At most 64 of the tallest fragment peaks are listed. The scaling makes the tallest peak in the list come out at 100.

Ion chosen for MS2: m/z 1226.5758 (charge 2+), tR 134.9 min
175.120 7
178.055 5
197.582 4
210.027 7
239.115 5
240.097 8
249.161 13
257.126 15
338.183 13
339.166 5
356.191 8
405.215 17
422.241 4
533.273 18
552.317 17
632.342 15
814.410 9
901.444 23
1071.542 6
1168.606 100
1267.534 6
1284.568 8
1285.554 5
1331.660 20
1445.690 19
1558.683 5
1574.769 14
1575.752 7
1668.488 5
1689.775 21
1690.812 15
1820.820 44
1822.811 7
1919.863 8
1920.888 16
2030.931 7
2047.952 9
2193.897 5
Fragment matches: 1168.606 = y10, 1820.820 = y15, 901.444 = y7, 1689.775 = y14, 1331.660 = y11, 1445.690 = y12, 533.273 = b4, 552.317 = y4, 405.215 = b3, 632.342 = b5, 257.126 = internal QQ, 1574.769 = y13, 249.161 = a2, 338.183 = y2, 2047.952 = y17, 814.410 = y6, 356.191 = internal QQV, 1284.568 = b10, 2030.931 = y17-NH3, 175.120 = y1, 1267.534 = b10-NH3, 1071.542 = y9
Suggested sequence: YIQQVMDENYPGISFDTIYR
P(correct): 0.99
Alternatives: -
Modifications: none
Formula: C111H162N26O35S
Calculated mass: 2451.1417 Da
Backbone bonds with an ion: 14 of 19
Taxon: Staphylococcus aureus
Neutral mass: 2451.137 Da
Order not fixed by the main ion series: Y1-Q3, G12-I13, F15-D16, T17-I18

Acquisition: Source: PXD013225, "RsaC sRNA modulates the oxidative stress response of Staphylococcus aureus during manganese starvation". The sample material stems from Staphylococcus aureus. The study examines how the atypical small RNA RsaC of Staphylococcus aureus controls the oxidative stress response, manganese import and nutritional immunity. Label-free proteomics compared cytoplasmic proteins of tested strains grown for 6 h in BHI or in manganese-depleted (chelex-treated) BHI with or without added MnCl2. Recorded for this sample: material: cytoplasmic proteins; method: label-free nanoLC-MS/MS. Cleavage enzyme: trypsin.